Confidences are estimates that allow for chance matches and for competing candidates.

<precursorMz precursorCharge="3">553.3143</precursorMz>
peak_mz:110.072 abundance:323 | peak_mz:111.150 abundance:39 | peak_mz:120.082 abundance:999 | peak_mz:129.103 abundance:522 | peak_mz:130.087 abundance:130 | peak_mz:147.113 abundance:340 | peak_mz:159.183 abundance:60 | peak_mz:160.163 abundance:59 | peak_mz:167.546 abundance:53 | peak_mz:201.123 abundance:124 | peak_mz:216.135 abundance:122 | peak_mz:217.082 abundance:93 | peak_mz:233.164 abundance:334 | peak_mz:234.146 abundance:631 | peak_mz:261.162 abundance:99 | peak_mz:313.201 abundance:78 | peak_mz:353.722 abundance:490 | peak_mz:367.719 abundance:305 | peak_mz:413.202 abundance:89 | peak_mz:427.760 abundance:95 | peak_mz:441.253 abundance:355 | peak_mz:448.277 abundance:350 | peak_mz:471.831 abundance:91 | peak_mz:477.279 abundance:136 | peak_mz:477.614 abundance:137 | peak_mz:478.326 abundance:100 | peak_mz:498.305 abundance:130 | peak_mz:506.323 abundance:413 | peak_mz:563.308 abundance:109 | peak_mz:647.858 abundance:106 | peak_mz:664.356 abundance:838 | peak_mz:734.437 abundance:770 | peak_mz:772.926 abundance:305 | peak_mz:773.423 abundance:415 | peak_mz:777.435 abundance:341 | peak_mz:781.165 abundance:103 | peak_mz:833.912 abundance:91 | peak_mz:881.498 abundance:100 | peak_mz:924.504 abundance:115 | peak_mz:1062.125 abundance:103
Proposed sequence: QLQKVHFITDTLSK
Est. probability: 99%
Mods: none; Formula: C75H124N20O22; Intensity explained: 71%; From protein: DNA polymerase beta (POLB, P06746); Position in protein: 217-230; Protein's organism: Homo sapiens
Assigned peaks:
Imm-H	110.072
Imm-F	120.082
y1-H2O	129.103
y1-NH3	130.087
y1	147.113
internal LS	201.123
y2-H2O	216.135
internal TD	217.082
internal FI-CO	233.164
y2	234.146
internal FI	261.162
b6^2	367.719
b7^2	441.253
y4	448.277
b4	498.305
y5	563.308
y6	664.356
b6	734.437
y7	777.435
b7	881.498
y8	924.504

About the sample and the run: Material from Homo sapiens was analysed. Fragmentation = HCD.